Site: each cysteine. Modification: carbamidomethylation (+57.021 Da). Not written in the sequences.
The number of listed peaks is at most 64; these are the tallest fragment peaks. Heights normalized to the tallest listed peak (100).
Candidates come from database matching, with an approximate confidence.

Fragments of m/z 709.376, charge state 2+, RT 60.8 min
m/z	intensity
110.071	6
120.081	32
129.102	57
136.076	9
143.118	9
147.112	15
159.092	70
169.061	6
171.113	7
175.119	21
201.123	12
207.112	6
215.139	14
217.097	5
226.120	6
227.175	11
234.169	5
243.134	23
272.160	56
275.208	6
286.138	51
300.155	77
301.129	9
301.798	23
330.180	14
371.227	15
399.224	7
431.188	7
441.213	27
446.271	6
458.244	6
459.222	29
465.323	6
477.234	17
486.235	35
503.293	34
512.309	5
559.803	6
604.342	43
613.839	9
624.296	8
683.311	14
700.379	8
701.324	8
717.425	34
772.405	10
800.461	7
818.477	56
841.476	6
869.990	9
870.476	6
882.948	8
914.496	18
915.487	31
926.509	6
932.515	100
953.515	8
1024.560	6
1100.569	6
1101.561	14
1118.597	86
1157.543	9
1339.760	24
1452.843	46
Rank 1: [+42.0106]-SGLWNTLTGGNKK
Confidence: 99%
Theoretical neutral mass: 1416.7361 Da | Explained intensity: 61% | From protein: Mitochondrial import inner membrane translocase subunit TIM23 (SMACR_06454, A0A8S8ZIT6) | Observed mass: 1416.737 Da | Order not fixed by the main ion series: S1-L3, G10-N11
Fragment annotation: 129.102 (y1-H2O), 143.118 (internal GL-CO), 147.112 (y1), 159.092 (immonium W), 169.061 (b2-H2O), 171.113 (internal GL), 215.139 (internal TL), 272.160 (a3), 275.208 (y2), 300.155 (b3), 301.129 (internal WN), 446.271 (y4), 458.244 (y9-NH3²⁺), 486.235 (b4), 503.293 (y5), 559.803 (y10²⁺), 604.342 (y6), 683.311 (b6-H2O), 701.324 (b6), 717.425 (y7), 800.461 (y8-H2O), 818.477 (y8), 915.487 (y9-NH3), 932.515 (y9), 1101.561 (y10-NH3), 1118.597 (y10)

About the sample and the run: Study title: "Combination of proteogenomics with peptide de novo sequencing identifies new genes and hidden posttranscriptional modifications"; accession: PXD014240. The sample was obtained from Sordaria macrospora. The protein sample was treated with trypsin for digestion.